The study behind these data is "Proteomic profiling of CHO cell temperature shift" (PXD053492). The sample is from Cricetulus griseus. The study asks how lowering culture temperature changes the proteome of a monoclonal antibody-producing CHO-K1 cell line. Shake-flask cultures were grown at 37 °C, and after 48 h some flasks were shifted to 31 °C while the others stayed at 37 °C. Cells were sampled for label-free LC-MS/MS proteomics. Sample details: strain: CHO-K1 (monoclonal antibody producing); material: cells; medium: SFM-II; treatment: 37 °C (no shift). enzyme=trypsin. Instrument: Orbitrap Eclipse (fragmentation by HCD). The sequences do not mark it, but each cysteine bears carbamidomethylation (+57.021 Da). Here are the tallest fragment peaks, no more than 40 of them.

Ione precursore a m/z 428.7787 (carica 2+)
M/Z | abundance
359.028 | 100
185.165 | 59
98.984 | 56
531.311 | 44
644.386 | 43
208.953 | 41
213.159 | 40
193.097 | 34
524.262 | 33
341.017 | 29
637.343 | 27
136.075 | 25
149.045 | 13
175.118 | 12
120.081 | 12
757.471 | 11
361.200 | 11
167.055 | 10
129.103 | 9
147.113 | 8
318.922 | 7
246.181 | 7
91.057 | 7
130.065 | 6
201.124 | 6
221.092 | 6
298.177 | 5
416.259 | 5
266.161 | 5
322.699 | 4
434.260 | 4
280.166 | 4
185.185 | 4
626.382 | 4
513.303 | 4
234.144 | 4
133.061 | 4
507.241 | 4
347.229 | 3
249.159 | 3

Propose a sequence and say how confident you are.
VLLPSISK (almost certain)

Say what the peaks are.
{"147.11": "y1 +K", "234.14": "y2 +S", "347.23": "y3 +I", "434.26": "y4 +S", "531.31": "y5 +P", "266.16": "y5²⁺", "644.39": "y6 +L", "322.70": "y6²⁺", "757.47": "y7 +L", "213.16": "b2 +VL", "129.10": "y1-H2O", "513.30": "y5-H2O", "626.38": "y6-H2O", "185.17": "a2", "280.17": "internal LPS-H2O", "298.18": "internal LPS"}

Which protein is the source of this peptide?
HEAT repeat-containing protein 1 (Heatr1, A0A8C2MP98), residues 1820 to 1827; it is shared, with other genes numbering 1.

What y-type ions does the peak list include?
y1, y2, y3, y4, y5, y6 and y7.